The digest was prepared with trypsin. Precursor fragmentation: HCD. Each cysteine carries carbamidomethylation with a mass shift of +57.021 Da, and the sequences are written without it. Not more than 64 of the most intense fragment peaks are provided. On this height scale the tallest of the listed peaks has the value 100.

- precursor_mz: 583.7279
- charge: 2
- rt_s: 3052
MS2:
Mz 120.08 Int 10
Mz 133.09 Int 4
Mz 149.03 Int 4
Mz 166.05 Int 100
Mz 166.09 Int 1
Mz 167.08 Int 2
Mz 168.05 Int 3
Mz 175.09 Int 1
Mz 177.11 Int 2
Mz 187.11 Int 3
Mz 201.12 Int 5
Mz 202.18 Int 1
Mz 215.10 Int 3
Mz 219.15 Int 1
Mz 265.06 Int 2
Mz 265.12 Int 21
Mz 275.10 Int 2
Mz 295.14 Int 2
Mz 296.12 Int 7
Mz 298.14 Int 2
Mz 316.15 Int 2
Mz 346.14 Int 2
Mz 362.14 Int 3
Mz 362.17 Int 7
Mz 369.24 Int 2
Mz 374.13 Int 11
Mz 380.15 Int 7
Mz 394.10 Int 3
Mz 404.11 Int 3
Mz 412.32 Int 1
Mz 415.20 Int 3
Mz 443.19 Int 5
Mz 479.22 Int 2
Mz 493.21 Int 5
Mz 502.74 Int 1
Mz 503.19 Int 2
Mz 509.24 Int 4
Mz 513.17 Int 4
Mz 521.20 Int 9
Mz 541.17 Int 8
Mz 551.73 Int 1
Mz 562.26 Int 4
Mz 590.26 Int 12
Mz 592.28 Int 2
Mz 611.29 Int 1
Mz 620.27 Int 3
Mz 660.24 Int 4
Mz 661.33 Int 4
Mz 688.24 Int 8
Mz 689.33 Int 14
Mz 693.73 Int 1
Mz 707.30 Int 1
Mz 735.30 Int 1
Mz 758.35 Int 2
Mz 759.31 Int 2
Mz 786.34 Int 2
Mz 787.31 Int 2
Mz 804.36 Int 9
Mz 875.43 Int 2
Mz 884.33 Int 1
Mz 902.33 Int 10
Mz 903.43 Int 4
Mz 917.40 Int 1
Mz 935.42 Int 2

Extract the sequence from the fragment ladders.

The precursor has m/z 583.7279 and charge 2+, which gives a neutral mass of 1165.441 Da.

In the y series, reading runs from the C-terminus and begins at water plus a proton (19.018):
y1 166.05: +147.03 = M(+15.99)
y2 265.12: +99.07 = V
y3 380.15: +115.03 = D
y4 479.22: +99.07 = V
What is left from the last y ion to MH+: 687.23 = a gap of unknown composition

From the N-terminus, the b series, with one proton (1.007) as its origin:
b? 265.06: +264.05 = a gap of unknown composition
b? 394.10: +129.04 = E
b? 541.17: +147.07 = F
b? 688.24: +147.07 = F
b? 787.31: +99.07 = V
b? 902.33: +115.02 = D
Subtracting water and the last b ion from MH+: 246.11 = possibly M(+15.99) + V

Combined: [264.05 Da]EFFVDVM[Oxidation]. These steps give only the mass of each gap.

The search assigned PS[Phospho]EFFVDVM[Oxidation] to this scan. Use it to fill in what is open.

The gap of 264.05 is PS[Phospho], calculated 264.051.
The whole peptide comes to 1165.440 Da, against 1165.441 measured.

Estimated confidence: almost certain
What each peak is: {"y1+": 166.05, "y2+": 265.12, "y3+": 380.15, "y4+": 479.22, "b2+": 265.06, "b3+": 394.10, "b4+": 541.17, "b5+": 688.24, "b6+": 787.31, "b7+": 902.33, "y2-CH4SO+": 201.12, "y3-CH4SO+": 316.15, "y3-H2O+": 362.14, "b2-H3PO4+": 167.08, "b3-H3PO4+": 296.12, "b4-H3PO4+": 443.19, "b5-H3PO4+": 590.26, "b6-H3PO4+": 689.33, "b7-H3PO4+": 804.36, "b7-H2O+": 884.33, "b8-H3PO4+": 903.43, "a4+": 513.17, "a5+": 660.24, "a6+": 759.31, "precursor-CH4SO++": 551.73, "int. VD-CO": 187.11, "int. VD": 215.10, "int. FF": 295.14, "int. FVD": 362.17, "int. FFVD": 509.24, "imm(F)": 120.08}